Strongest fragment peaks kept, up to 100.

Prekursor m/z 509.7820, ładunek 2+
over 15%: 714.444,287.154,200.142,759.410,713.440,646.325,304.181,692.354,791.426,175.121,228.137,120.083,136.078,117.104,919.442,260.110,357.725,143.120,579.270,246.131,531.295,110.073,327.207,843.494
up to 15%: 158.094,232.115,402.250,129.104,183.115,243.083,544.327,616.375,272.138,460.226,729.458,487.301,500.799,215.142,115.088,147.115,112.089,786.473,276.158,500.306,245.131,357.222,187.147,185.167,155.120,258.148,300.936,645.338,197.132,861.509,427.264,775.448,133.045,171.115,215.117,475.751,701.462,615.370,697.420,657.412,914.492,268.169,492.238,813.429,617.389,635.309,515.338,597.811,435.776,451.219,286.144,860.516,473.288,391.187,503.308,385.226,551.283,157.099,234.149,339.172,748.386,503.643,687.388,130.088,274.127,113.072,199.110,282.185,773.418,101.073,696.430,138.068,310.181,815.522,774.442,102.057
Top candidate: NLVLSTDEK - 0.99
PTMs: none
Formula: C43H75N11O17
Theoretical neutral mass: 1017.5342 Da
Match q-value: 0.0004
Precursor neutral mass: 1017.549 Da
Order not shown by the fragments: N1-L2
Fragment annotation: 147.12 = y1; 276.16 = y2; 391.19 = y3; 492.24 = y4; 579.27 = y5; 692.35 = y6; 791.43 = y7; 228.14 = b2; 327.21 = b3; 129.10 = y1-H2O; 130.09 = y1-NH3; 258.15 = y2-H2O; 773.42 = y7-H2O; 310.18 = b3-NH3; 200.14 = a2; 102.06 = imm E

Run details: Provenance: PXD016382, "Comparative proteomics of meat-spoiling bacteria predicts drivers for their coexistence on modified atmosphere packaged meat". Digestion was done with trypsin. Mass spectrometer: Q Exactive HF-X. Fragmentation method: HCD.